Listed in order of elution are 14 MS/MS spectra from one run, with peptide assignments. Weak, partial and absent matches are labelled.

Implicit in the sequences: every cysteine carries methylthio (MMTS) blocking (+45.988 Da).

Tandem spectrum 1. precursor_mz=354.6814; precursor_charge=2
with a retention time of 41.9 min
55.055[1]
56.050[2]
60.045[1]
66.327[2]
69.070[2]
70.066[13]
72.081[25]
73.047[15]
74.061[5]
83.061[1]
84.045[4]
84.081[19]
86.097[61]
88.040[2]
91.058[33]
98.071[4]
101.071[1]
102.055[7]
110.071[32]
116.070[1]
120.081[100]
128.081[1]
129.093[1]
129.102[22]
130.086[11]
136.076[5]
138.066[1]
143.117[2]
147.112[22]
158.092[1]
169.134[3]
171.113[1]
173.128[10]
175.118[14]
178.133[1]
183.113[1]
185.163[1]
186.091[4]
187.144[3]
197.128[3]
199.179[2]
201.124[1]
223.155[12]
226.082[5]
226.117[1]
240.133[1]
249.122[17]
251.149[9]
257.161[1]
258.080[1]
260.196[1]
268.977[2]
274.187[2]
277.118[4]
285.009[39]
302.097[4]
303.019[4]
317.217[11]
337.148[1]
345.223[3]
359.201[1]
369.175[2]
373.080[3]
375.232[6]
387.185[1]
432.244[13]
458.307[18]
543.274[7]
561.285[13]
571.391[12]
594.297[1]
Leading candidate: no confident match

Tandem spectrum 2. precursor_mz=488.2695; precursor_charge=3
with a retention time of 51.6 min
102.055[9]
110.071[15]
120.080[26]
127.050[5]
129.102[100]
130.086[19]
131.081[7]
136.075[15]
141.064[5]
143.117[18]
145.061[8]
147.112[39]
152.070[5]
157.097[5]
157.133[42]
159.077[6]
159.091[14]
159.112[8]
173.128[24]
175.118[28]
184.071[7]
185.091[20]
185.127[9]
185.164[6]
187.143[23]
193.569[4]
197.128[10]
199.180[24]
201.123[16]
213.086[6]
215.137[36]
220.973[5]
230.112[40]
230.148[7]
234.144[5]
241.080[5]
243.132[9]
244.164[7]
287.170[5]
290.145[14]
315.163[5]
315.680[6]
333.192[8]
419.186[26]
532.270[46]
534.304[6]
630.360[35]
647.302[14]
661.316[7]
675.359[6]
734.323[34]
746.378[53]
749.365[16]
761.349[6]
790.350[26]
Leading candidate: KDASTTTKPSLWK (confidence 55%); else another sequence or form (confidence 45%)
Fragment matches: y1-H2O 129.102; y1-NH3 130.086; y1 147.112; imm(W) 159.091; a3 287.170; b3 315.163; y5(2+) 315.680; y2 333.192; y5 630.360

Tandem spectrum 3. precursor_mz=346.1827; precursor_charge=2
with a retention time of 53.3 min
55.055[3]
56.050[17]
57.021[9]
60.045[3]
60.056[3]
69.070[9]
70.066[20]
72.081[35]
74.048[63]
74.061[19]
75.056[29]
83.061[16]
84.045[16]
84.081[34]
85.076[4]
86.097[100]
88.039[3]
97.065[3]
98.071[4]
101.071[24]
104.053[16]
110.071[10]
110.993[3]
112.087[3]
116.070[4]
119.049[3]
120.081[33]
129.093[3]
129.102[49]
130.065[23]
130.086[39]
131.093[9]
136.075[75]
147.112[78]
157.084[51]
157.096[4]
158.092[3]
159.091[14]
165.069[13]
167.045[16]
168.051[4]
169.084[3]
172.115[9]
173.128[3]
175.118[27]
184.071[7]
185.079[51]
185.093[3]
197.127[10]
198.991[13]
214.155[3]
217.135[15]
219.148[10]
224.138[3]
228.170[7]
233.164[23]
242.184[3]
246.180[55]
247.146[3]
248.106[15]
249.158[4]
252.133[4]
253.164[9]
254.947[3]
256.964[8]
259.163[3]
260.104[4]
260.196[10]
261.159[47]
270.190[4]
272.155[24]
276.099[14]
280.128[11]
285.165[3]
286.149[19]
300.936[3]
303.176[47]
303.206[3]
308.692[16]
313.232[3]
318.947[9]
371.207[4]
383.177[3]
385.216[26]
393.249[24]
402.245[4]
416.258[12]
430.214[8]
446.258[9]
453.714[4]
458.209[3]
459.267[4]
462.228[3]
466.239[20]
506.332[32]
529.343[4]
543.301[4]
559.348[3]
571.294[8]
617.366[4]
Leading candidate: unassigned

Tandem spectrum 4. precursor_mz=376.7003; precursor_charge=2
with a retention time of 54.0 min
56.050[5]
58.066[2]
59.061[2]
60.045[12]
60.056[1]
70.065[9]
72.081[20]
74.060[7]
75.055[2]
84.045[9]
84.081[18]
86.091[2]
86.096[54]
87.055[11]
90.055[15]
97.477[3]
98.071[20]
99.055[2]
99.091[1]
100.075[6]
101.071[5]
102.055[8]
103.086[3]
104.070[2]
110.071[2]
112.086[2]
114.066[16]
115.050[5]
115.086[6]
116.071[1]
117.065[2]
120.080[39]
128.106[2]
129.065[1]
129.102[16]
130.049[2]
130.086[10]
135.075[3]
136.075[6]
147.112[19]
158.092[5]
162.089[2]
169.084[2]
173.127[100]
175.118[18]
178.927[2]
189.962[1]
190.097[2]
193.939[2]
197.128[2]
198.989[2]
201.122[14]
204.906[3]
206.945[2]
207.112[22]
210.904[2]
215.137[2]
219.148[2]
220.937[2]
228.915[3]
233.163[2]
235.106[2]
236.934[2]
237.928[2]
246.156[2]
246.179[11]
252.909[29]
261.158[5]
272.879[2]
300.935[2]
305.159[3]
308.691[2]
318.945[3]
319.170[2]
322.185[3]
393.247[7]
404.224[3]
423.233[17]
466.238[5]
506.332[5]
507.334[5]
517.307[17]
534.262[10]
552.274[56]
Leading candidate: unidentified

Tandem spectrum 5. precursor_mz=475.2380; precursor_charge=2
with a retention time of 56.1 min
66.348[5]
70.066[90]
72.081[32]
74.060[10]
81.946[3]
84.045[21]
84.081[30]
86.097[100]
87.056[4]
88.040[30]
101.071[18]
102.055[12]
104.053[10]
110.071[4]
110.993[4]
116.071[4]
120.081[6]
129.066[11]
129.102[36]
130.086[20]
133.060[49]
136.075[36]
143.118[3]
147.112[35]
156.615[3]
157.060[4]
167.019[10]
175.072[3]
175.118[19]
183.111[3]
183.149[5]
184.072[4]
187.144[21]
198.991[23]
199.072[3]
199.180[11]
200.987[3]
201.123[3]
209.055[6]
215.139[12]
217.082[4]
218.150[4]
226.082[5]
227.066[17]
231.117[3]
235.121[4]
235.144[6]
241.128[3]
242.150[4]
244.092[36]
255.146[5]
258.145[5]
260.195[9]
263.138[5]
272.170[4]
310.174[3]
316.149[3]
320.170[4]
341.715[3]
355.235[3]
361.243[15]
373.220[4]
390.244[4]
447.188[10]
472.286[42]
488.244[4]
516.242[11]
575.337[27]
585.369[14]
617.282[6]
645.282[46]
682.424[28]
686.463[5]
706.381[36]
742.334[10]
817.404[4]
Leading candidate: DQMVDTLK (confidence 80%); else another sequence or form (confidence 20%)
Fragment matches: imm(V) 72.081; imm(T) 74.060; imm(Q-NH3) 84.045; imm(K-NH3) 84.081; imm(L/I) 86.097; a1 88.040; imm(Q) 101.071; imm(M) 104.053; y1-H2O 129.102; y1-NH3 130.086; y1 147.112; b2-H2O 226.082; b2-NH3 227.066; b2 244.092; y2 260.195; int. VDT 316.149; y3 361.243; int. MVDT 447.188; y5 575.337; y6 706.381; y7-NH3 817.404

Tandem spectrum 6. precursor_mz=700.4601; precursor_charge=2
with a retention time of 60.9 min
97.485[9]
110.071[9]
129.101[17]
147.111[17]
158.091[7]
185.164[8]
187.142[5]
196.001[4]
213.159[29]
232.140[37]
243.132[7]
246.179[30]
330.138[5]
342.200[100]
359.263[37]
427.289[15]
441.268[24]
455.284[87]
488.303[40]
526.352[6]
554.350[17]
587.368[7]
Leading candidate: no confident match

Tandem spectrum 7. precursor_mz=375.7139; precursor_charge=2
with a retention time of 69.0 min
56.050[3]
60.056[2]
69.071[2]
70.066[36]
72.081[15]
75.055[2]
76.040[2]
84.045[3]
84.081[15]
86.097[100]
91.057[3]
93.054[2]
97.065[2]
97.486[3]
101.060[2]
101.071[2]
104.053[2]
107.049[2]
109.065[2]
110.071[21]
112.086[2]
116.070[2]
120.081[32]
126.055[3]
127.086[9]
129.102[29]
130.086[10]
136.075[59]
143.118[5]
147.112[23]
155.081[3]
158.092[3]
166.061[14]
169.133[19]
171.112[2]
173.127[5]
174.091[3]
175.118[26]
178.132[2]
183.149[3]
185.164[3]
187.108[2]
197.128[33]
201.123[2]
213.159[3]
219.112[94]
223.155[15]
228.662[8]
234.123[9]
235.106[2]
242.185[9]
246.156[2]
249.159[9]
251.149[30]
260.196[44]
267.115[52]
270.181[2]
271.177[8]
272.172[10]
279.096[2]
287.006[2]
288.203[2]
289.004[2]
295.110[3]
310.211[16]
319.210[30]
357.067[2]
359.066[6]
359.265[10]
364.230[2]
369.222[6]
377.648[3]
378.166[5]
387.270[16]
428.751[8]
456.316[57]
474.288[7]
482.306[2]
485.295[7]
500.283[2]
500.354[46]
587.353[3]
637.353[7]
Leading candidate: none found

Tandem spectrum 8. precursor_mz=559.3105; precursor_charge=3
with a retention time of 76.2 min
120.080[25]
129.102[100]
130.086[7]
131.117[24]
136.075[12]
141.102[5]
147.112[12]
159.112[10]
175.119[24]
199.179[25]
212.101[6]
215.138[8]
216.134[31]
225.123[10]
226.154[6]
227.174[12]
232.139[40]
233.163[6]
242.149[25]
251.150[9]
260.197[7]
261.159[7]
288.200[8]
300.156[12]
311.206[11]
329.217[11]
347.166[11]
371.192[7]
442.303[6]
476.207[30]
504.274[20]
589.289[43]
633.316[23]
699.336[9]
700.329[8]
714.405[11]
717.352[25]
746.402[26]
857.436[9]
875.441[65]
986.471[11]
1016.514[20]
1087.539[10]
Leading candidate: unidentified

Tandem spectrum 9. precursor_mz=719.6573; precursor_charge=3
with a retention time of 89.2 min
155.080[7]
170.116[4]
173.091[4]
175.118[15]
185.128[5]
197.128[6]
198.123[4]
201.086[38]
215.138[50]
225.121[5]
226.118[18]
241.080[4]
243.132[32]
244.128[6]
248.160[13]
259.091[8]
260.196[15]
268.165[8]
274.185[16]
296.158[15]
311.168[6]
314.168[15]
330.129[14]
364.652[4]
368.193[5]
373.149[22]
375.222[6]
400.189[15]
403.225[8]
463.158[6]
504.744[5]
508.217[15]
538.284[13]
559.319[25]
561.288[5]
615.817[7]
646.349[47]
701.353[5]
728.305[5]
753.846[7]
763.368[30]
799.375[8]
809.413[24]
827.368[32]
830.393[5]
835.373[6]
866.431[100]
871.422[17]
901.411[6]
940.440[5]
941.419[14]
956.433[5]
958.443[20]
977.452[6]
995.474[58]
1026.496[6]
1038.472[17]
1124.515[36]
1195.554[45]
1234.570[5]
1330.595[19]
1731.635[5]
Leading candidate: no reliable match

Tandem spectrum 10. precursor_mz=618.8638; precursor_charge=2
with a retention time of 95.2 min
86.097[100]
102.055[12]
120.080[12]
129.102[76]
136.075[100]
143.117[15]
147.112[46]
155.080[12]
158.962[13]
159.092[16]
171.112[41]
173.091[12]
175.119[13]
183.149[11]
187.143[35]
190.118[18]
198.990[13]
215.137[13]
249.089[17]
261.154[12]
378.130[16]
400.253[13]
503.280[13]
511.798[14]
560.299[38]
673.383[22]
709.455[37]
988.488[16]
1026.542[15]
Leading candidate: no reliable match

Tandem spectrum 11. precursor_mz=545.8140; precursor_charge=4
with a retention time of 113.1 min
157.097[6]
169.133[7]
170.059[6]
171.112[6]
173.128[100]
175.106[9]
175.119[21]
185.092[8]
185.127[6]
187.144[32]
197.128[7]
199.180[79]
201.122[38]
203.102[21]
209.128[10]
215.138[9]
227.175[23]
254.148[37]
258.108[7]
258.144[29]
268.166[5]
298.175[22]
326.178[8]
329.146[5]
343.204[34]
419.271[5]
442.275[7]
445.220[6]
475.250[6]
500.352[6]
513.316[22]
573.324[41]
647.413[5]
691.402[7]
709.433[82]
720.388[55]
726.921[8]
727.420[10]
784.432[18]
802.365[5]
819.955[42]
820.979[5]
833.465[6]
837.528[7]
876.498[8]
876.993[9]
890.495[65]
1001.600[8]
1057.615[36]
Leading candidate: not identified

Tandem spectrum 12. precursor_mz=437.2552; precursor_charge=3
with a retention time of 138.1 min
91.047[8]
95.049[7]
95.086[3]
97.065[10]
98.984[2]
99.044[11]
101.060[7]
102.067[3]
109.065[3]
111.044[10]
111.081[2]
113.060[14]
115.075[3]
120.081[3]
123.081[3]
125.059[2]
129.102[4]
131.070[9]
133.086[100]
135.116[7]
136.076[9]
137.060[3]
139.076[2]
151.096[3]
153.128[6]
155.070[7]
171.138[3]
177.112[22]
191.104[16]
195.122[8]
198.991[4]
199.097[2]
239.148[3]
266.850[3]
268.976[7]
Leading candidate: unidentified

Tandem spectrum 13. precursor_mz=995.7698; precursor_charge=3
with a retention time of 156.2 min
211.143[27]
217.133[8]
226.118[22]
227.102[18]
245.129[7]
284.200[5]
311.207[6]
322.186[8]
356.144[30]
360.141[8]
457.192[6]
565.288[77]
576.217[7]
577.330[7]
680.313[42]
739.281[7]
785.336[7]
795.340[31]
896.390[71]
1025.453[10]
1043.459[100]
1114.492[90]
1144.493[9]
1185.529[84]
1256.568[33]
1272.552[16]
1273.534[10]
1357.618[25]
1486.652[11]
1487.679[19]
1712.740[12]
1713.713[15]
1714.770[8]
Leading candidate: unidentified

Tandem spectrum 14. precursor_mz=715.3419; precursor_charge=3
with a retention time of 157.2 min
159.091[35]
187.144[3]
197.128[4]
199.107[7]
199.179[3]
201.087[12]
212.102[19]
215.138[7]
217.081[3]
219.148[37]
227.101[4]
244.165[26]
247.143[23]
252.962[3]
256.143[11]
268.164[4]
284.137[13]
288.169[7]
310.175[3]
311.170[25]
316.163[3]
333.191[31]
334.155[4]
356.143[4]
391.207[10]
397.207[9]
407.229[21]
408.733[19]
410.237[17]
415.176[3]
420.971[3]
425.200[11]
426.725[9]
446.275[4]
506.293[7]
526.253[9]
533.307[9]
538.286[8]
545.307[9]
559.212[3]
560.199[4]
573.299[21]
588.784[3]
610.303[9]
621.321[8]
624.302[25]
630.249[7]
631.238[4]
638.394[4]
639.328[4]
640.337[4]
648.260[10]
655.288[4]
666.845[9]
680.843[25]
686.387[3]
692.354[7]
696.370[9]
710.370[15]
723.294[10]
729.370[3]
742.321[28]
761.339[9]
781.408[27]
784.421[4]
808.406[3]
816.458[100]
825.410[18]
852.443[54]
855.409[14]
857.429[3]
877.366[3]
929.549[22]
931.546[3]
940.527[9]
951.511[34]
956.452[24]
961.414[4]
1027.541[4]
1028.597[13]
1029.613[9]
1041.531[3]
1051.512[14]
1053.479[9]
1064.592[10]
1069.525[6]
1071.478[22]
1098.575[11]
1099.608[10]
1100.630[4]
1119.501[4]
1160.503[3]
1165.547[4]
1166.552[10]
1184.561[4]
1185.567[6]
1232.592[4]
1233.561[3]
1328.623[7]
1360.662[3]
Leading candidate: no peptide assigned

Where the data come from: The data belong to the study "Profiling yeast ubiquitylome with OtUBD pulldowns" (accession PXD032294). Sample source (organism): Saccharomyces cerevisiae. Digestion was done with trypsin. What were the spectra measured on? Q Exactive.